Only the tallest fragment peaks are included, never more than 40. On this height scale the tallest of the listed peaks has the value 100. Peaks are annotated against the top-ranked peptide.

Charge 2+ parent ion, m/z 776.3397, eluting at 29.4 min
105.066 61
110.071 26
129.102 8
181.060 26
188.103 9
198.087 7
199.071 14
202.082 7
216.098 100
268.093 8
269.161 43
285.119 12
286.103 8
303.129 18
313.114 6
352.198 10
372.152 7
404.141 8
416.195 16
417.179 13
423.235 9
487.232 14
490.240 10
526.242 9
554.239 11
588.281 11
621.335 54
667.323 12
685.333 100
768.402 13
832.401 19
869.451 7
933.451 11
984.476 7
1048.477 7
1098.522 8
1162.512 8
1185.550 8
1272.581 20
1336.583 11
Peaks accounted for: 269.16 (y2 +HI); 416.20 (y3 +M[+15.9949]); 487.23 (y4 +A); 588.28 (y5 +T); 685.33 (y6 +P); 832.40 (y7 +F); 933.45 (y8 +T); 1048.48 (y9 +D); 1162.51 (y10 +N); 1336.58 (y12 +SS); 216.10 (b2 +SQ); 303.13 (b3 +S); 352.20 (y3-64); 423.24 (y4-64); 621.34 (y6-64); 667.32 (y6-18); 768.40 (y7-64); 869.45 (y8-64); 984.48 (y9-64); 1098.52 (y10-64); 1185.55 (y11-64); 1272.58 (y12-64); 198.09 (b2-18); 199.07 (b2-17); 285.12 (b3-18); 286.10 (b3-17); 372.15 (b4-18); 188.10 (a2); 202.08 (int SN); 404.14 (int SSND); 417.18 (int PTAM[+15.9949]); 554.24 (int PTAM[+15.9949]H); 110.07 (Imm-H)
Potential peptides: {"SQSSNDTFPTAM[+15.9949]HI": "very strong"}
Mods: oxidation on M12
Error: -1.5 ppm
Intensity explained: 83%
Backbone bonds with an ion: 11 of 13
Protein's organism: Homo sapiens
Order not shown by the fragments: S1-Q2, H13-I14

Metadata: Sample from Homo sapiens. Sample conditions: clinical group: histologically normal; time: adult; material: liver; extract: SDS-PAGE gel protein fractionation; method: gel fractionation, LTQ Orbitrap Velos; fraction: 06. Peptides were fragmented with HCD.